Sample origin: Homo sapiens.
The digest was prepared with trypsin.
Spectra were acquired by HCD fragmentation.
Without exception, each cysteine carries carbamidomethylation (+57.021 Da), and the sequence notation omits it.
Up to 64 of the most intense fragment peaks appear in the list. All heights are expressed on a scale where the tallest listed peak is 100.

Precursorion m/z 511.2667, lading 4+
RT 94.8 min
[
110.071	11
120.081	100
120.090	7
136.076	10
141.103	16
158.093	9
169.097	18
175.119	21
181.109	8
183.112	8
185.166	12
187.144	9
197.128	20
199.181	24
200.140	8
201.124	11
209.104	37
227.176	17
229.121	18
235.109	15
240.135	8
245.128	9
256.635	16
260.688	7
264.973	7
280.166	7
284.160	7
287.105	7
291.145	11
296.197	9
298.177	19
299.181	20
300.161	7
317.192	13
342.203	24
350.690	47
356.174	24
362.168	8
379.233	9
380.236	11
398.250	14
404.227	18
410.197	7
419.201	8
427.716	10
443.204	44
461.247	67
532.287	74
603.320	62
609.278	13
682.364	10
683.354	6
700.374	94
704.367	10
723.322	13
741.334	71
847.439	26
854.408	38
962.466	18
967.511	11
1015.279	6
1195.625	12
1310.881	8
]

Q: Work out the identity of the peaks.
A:
m/z 175.119: y_1
m/z 317.192: y_3
m/z 404.227: y_4
m/z 461.247: y_5
m/z 532.287: y_6
m/z 603.320: y_7
m/z 700.374: y_8
m/z 350.690: y_8++
m/z 847.439: y_9
m/z 962.466: y_10
m/z 209.104: b_2
m/z 356.174: b_3
m/z 443.204: b_4
m/z 741.334: b_7
m/z 854.408: b_8
m/z 427.716: b_8++
m/z 967.511: b_9
m/z 1195.625: b_11
m/z 158.093: y_1-NH3
m/z 299.181: y_3-H2O
m/z 300.161: y_3-NH3
m/z 682.364: y_8-H2O
m/z 683.354: y_8-NH3
m/z 609.278: b_6-H2O
m/z 723.322: b_7-H2O
m/z 362.168: b_7-H2O++
m/z 419.201: b_8-NH3++
m/z 181.109: a_2
m/z 141.103: internal-PA-CO
m/z 169.097: internal-PA
m/z 199.181: internal-II-CO
m/z 201.124: internal-LD-CO
m/z 227.176: internal-II
m/z 229.121: internal-LD
m/z 235.109: internal-FS
m/z 240.135: internal-PAA
m/z 245.128: internal-FP
m/z 342.203: internal-ILD
m/z 110.071: imm(H)
m/z 120.081: imm(F)

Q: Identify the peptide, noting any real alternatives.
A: AHFSPSNIILDFPAAGSAAR - 99%